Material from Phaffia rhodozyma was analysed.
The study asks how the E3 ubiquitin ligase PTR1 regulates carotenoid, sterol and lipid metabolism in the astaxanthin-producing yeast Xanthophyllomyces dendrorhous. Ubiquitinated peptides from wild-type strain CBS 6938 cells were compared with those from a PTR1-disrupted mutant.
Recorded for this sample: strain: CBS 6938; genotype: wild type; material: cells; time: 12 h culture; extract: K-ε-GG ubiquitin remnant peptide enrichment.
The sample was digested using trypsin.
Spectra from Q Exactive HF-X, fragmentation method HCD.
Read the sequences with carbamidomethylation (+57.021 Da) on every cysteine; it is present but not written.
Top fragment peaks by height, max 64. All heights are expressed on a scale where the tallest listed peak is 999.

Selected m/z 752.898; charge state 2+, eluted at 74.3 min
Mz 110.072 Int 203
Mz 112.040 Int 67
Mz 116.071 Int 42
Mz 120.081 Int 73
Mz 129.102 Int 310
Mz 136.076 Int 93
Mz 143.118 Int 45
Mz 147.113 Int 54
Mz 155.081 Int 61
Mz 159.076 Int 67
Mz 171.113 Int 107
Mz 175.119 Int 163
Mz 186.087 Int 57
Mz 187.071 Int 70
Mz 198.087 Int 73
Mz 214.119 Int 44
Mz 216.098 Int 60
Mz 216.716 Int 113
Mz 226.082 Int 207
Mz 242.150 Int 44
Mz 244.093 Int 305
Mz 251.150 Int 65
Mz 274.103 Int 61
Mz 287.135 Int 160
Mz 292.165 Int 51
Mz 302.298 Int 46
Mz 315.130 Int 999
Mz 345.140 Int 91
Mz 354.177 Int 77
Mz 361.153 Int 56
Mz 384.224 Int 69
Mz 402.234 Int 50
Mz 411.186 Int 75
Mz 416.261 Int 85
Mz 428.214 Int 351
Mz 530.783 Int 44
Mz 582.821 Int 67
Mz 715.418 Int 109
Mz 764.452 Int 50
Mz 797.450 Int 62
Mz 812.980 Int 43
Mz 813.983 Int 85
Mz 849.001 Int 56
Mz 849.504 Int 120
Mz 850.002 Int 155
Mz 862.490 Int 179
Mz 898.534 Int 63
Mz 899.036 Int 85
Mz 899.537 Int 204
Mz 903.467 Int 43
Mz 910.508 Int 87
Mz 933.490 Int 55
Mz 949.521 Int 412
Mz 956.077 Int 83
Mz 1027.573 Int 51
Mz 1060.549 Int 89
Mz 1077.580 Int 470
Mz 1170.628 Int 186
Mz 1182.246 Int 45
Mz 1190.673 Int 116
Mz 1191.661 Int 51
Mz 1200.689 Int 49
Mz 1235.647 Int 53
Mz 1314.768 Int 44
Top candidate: [Acetyl]-SNAIQSFGK[GG]GALR (near certain)
Intensity explained: 52%; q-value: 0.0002; Organism: Phaffia rhodozyma
Fragment annotation:
120.081	immonium F
175.119	y1
186.087	int. NA
216.098	a2
226.082	b2-H2O
242.150	int. IQ
244.093	b2
287.135	a3
315.130	b3
411.186	b4-NH3
416.261	y4
428.214	b4
530.783	y9-NH3(2+)
715.418	y6
862.490	y7
949.521	y8
1060.549	y9-NH3
1077.580	y9
1190.673	y10